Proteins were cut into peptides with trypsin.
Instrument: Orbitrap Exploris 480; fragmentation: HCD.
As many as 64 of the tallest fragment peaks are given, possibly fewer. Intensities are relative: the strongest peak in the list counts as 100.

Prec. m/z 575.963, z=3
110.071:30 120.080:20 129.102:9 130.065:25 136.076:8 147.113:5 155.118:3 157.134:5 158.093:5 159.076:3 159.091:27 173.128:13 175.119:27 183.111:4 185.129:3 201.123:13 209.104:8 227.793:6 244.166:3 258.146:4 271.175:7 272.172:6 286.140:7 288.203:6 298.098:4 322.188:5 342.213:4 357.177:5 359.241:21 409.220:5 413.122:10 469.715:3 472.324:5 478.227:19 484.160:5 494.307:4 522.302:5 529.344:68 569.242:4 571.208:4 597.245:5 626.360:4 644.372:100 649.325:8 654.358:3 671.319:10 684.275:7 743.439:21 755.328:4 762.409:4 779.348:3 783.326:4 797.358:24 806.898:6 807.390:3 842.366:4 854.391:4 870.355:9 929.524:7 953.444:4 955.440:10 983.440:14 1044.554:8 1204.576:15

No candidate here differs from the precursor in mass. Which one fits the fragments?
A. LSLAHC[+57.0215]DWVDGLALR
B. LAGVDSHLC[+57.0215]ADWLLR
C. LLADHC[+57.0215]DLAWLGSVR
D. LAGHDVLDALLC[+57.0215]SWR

A
The b and y ions that match come to 16 for A, 5 for B, 3 for C and 3 for D.

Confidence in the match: confident
Ions assigned: 644.372 y6, 529.344 y5, 110.071 immonium H, 175.119 y1, 159.091 immonium W, 797.358 b7, 359.241 y3, 743.439 y7, 1204.576 y10, 983.440 b8, 201.123 b2, 173.128 a2, 413.122 internal HC[+57.0215]D, 955.440 a8, 671.319 y11^2+, 209.104 internal AH, 1044.554 y9, 929.524 y8, 271.175 y2-17, 286.140 internal DGL, 288.203 y2, 806.898 y14^2+, 522.302 b5, 472.324 y4, 322.188 internal LAH, 409.220 internal SLAH, 484.160 internal AHC[+57.0215]D, 157.134 internal LA-28, 158.093 y1-17, 357.177 internal DGLA, 342.213 y3-17, 626.360 y6-18, 494.307 a5, 298.098 internal HC[+57.0215], 183.111 b2-18, 779.348 b7-18, 185.129 internal LA